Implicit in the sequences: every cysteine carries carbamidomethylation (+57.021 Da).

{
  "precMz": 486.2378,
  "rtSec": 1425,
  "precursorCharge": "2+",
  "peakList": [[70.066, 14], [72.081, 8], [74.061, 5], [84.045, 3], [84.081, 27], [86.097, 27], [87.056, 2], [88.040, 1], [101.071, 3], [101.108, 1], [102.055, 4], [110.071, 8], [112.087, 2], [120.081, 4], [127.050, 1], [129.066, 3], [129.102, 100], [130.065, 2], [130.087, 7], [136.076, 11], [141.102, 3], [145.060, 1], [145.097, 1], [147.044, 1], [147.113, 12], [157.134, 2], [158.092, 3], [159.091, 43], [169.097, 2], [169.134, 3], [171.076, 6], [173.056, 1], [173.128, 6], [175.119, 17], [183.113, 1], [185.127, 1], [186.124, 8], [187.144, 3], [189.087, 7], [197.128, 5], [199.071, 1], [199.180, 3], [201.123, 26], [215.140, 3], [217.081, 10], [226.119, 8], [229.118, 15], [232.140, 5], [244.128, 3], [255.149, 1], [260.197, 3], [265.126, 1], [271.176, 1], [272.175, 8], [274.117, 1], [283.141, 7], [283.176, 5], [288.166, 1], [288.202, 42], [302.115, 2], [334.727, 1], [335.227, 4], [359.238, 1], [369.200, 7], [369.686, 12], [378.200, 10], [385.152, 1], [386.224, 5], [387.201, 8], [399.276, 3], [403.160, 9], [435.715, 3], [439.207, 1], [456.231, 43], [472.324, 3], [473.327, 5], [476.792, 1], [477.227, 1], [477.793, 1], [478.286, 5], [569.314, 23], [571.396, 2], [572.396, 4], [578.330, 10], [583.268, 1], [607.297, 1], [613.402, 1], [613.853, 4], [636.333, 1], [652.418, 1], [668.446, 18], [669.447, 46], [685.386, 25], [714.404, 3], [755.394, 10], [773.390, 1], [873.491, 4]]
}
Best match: TDWISHGR
ID confidence: confident, 99%
Chemical formula: C42H62N14O13; Theoretical neutral mass: 970.4621 Da; Precursor mass error: -1.1 ppm; Share of listed intensity explained: 33%; Bond coverage: 7 of 7; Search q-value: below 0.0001; Source protein: Membrane metallo-endopeptidase-like 1 (A0A7M7H6E2); Precursor neutral mass: 970.461 Da; Order not shown by the fragments: none
Annotation: 175.12 y1, 232.14 y2, 369.20 y3, 456.23 y4, 569.31 y5, 755.39 y6, 378.20 y6²⁺, 435.72 y7²⁺, 217.08 b2, 403.16 b3, 158.09 y1-NH3, 439.21 y4-NH3, 369.69 y6-NH3²⁺, 199.07 b2-H2O, 385.15 b3-H2O, 74.06 a1, 189.09 a2, 477.23 prec-H2O²⁺, 387.20 int. WIS, 86.10 immonium L/I, 88.04 immonium D, 110.07 immonium H, 112.09 immonium R-NH3, 159.09 immonium W
Likely co-fragmented peptide: GDKPVILAR [z=2] - 173.06 b2, 359.24 y3, 472.32 y4, 571.40 y5, 668.45 y6

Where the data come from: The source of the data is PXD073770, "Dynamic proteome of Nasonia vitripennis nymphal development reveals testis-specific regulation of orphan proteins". The sample comes from Nasonia vitripennis. The proteins had been digested by trypsin. Instrument: Q Exactive HF.